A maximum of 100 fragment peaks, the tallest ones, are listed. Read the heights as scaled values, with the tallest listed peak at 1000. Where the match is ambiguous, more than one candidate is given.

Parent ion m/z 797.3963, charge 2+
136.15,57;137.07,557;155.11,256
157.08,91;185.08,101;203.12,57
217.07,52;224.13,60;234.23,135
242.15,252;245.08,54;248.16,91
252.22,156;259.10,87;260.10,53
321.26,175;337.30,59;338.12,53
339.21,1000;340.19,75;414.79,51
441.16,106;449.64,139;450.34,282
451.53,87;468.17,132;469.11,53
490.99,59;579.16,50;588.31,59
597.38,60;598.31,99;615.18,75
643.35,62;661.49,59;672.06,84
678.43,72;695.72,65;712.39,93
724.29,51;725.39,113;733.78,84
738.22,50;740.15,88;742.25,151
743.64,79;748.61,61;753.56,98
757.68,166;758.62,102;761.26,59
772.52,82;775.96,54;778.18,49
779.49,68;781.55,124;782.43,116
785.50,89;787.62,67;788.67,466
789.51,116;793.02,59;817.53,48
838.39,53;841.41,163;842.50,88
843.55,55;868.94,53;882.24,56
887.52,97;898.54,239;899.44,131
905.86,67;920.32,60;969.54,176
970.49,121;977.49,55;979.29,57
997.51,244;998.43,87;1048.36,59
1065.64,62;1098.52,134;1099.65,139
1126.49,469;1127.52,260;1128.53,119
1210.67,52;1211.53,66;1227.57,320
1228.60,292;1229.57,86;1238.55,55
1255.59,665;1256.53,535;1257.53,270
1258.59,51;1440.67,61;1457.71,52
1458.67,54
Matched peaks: {"137.07": "y1-18", "155.11": "y1", "242.15": "y2", "321.26": "y3-18", "337.30": "b3", "339.21": "y3", "468.17": "y4", "469.11": "y4 M+1", "597.38": "y5", "598.31": "b6", "678.43": "y6-18", "712.39": "b7", "788.67": "precursor-18^2", "841.41": "b8", "842.50": "b8 M+1", "898.54": "b9", "899.44": "b9 M+1", "969.54": "a10", "997.51": "b10", "998.43": "b10 M+1", "1098.52": "a11", "1126.49": "b11", "1127.52": "b11 M+1", "1227.57": "a12", "1238.55": "b12-17", "1255.59": "b12", "1256.53": "b12 M+1", "1257.53": "y12", "1258.59": "y12 M+1"}
Potential peptides:
1. R[Label:13C(6)15N(4)]GISSSNEGVEEPSK[Label:13C(6)15N(2)] - very strong
Modifications: a heavy SILAC label on R1 and a heavy SILAC label on K15 | Intensity explained: 54% | Bonds covered: 10 of 14 | Protein match: CDKN2A-interacting protein (CDKN2AIP, Q9NXV6) | Position in protein: 128-142 | Observed mass: 1592.778 Da

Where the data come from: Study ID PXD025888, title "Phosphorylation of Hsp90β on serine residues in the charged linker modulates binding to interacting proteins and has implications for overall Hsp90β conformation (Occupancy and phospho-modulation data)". The sample is from Homo sapiens. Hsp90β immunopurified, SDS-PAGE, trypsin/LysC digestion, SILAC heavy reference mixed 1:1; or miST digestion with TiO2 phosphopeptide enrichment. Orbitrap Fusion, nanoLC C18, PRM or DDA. Instrument of acquisition: Orbitrap Fusion. Fragment masses are of low resolution, good to about 0.5 m/z.